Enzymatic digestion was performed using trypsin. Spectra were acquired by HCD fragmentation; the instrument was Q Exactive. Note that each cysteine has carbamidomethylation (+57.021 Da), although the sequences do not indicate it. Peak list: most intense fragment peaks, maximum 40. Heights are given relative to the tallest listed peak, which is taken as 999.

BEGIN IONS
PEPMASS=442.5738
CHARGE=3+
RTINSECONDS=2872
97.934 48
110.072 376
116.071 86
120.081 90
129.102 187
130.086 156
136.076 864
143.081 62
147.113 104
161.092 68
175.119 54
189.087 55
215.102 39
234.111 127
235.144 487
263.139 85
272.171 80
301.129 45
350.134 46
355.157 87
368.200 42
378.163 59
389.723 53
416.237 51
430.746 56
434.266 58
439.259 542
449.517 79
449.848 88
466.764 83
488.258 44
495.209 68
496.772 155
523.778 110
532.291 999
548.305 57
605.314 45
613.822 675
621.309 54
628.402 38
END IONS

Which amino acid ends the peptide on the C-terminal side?
R, arginine.

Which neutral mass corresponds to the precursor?
First m/z − 1.00728, then × 3: 1324.700 Da.

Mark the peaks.
110.072: imm(H)
136.076: imm(Y)
175.119: y1
215.102: internal-DV
235.144: a2
263.139: b2
272.171: y2
350.134: internal-YAD
389.723: y6(2+)
430.746: y7-17(2+)
439.259: y7(2+)
488.258: y8-17(2+)
496.772: y8(2+)
523.778: y9-17(2+)
532.291: y9(2+)
548.305: y4-17
605.314: y10-17(2+)
613.822: y10(2+)

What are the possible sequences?
VYADVNVHRPR [very strong]

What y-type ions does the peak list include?
y1, y2, y6, y7, y8, y9 and y10.

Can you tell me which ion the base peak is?
Peak at m/z 532.291, assigned y9(2+): the last 9 residues (ADVNVHRPR), charge 2+.